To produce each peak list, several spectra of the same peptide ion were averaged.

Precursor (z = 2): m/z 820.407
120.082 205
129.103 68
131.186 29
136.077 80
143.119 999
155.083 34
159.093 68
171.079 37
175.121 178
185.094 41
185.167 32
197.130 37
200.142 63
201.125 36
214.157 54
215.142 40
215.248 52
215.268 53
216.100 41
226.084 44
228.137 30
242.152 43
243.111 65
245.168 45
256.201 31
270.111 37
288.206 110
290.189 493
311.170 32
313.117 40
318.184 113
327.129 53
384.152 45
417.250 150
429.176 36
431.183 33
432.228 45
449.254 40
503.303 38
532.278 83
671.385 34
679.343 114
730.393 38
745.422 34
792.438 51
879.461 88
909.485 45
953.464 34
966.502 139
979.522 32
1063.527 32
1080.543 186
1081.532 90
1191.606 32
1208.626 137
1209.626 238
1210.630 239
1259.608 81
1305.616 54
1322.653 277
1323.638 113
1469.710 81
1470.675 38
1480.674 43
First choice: [Carbamidomethyl]-LFNQNSSLFDEIR (firm, 99%)
PTMs: carbamidomethylation on the N-terminus | Molecular formula: C72H110N20O24 | Calculated mass: 1638.8002 Da | Source protein: Thymidine kinase (tdk, P23331) | Location: 61-73 | Stretches of unproven order: none
Labelled peaks: 175.121 (y1) | 288.206 (y2) | 417.250 (y3) | 532.278 (y4) | 679.343 (y5) | 792.438 (y6) | 879.461 (y7) | 966.502 (y8) | 1080.543 (y9) | 1322.653 (y11) | 1469.710 (y12) | 318.184 (b2) | 432.228 (b3) | 1063.527 (y9-NH3) | 1305.616 (y11-NH3) | 143.119 (a1) | 290.189 (a2) | 201.125 (internal SL) | 243.111 (internal NQ) | 120.082 (immonium F) | 1081.532 (y9 M+1) | 1323.638 (y11 M+1)

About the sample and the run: Sample source (organism): Escherichia coli. Peptides were fragmented with HCD.